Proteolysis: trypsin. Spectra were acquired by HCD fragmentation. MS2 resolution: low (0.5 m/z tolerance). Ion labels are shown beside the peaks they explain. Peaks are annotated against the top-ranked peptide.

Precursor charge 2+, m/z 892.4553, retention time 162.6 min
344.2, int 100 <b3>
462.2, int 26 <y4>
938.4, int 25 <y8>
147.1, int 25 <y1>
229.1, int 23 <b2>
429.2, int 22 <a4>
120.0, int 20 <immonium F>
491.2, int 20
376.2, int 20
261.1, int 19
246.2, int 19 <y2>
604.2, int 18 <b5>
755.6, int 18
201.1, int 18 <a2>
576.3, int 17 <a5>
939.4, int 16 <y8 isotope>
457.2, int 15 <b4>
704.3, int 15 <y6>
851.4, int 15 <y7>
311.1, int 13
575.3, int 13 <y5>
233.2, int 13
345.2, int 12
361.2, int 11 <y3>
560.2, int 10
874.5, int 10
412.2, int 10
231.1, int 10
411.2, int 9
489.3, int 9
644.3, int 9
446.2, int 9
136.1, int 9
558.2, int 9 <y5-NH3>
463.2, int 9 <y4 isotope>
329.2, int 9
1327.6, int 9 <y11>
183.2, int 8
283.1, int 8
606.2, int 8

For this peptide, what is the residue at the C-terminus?
It is lysine (K).

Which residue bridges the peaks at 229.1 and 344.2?
A gap of 115.1 fits aspartate (D), residue mass 115.0.

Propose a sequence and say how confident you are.
LDDLFLESFEITDVK
Estimated confidence: 99%

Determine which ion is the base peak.
The peak at m/z 344.2 belongs to b3, i.e. the first 3 residues (LDD), charge 1+.